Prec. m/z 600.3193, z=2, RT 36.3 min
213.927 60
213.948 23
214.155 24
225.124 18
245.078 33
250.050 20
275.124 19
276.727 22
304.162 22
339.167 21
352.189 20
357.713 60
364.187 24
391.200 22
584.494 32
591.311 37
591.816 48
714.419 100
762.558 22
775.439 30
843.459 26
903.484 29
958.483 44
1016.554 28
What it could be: {"QLDEPK[Lactyl]LER": 0.90}
Modifications: lactylation on K6
Calculated mass: 1198.6194 Da
Cleavages seen: 4 of 8
Protein match: Eukaryotic translation initiation factor 4B (EIF4B, P23588)
Position in protein: 390-398
Organism: Homo sapiens
Measured neutral mass: 1198.624 Da
Order not fixed by the main ion series: Q1-L2, P5-L7, E8-R9
Marked peaks: 214.155 [a2] | 225.124 [b2-NH3] | 245.078 [int. DE] | 304.162 [y2] | 339.167 [b3-H2O] | 357.713 [y5²⁺] | 591.311 [parent-H2O²⁺] | 591.816 [parent-H2O²⁺ M+1] | 714.419 [y5] | 843.459 [y6] | 958.483 [y7]

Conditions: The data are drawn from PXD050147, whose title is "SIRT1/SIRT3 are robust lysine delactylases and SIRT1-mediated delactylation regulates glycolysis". This sample is of Homo sapiens origin. Sample conditions: strain: HepG2; material: cells; health: hepatoblastoma; genotype: SIRT1 knockout; extract: lysine lactylation peptide enrichment (pan anti-Kla). The digesting enzyme was trypsin. Instrument: Q Exactive HF (fragmentation by HCD).